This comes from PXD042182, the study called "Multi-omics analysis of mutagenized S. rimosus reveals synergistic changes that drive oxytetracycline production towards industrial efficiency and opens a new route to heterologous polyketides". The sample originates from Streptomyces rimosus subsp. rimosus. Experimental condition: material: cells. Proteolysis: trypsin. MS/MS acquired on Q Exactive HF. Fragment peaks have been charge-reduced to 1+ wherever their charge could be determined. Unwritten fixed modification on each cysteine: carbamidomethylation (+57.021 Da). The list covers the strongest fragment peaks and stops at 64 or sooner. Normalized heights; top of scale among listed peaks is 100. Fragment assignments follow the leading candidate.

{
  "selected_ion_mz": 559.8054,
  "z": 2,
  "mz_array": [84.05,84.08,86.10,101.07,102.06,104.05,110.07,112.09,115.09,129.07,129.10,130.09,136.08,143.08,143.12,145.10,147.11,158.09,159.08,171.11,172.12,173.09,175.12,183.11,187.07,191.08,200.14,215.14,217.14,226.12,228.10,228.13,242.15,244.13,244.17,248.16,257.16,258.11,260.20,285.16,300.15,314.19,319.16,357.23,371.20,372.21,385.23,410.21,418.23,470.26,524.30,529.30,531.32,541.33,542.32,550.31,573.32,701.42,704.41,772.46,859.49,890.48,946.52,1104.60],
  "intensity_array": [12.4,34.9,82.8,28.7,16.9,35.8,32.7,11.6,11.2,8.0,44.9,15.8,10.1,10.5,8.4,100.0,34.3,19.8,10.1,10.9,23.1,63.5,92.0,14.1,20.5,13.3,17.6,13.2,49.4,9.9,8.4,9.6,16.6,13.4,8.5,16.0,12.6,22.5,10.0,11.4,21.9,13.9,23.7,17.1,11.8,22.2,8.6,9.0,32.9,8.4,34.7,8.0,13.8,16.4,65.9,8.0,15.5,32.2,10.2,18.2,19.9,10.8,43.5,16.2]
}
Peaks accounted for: 84.08 immonium K-NH3 | 86.10 immonium L/I | 129.10 y1-H2O | 130.09 y1-NH3 | 145.10 a2 | 147.11 y1 | 173.09 b2 | 242.15 internal AGL | 244.13 y2-H2O | 314.19 y6-NH3^2 | 319.16 y3 | 418.23 y4 | 531.32 y5 | 701.42 y7 | 772.46 y8 | 859.49 y9 | 946.52 y10
Top hit: TASSAGLIVGDK
Estimated confidence: high, 99%
Formula: C47H83N13O18; Calculated mass: 1117.5979 Da; Mass error: -1.5 ppm; Backbone bonds with an ion: 8 of 11; Protein: D-alanyl-D-alanine carboxypeptidase (SRIMR7_00835, A0ABY3YSP0); Location: 130-141; Protein's organism: Streptomyces rimosus; Order not fixed by the main ion series: T1-A2, G6-L7, G10-D11